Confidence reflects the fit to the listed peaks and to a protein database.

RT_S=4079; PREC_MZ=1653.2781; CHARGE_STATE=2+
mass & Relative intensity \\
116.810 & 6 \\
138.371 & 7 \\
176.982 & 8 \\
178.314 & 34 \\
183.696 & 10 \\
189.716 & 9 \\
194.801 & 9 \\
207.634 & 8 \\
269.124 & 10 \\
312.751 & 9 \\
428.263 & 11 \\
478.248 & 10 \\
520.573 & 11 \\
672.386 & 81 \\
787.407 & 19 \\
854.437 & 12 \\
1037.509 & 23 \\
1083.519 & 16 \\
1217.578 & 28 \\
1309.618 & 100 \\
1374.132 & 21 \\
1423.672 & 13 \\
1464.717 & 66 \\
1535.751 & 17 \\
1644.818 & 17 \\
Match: SLTGTVEPSPNPSQSSSNAPSGSVSYDPFGPVR - highly likely, 90%
Elemental formula: C141H217N39O53; Calculated monoisotopic mass: 3304.5484 Da; Precursor mass error: -2.0 ppm; Matched intensity: 71%; Bonds covered: 10 of 32; From protein: BY PROTMAP: gi|472582002|gb|EMS19710.1| Rho GTPase-activating protein [Rhodosporidium toruloides NP11] gi|647395051|emb|CDR36287.1| RHTO0S01e18338g1_1 [Rhodosporidium toruloides] (FGENESH: predicted gene_1.828, A0A0K3C8L7); Residues: 237-269; Species: Rhodotorula toruloides; Observed mass: 3304.542 Da
Annotated peaks: 1309.618 = y26^2, 672.386 = y6, 1464.717 = y14, 1217.578 = y24^2, 1037.509 = y9, 1374.132 = y27^2, 787.407 = y7, 1535.751 = y15, 1423.672 = y28^2, 854.437 = b9-H2O, 428.263 = y4

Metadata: Species in the dataset: Yarrowia lipolytica and Rhodotorula toruloides. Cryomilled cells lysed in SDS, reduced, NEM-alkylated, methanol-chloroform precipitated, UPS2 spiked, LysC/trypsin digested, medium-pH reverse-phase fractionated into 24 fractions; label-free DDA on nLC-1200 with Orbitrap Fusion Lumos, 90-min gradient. The sample: strain: IFO0880; material: cells; method: label-free data-dependent acquisition, Orbitrap Fusion Lumos. Proteolysis: trypsin. Precursors were fragmented using HCD.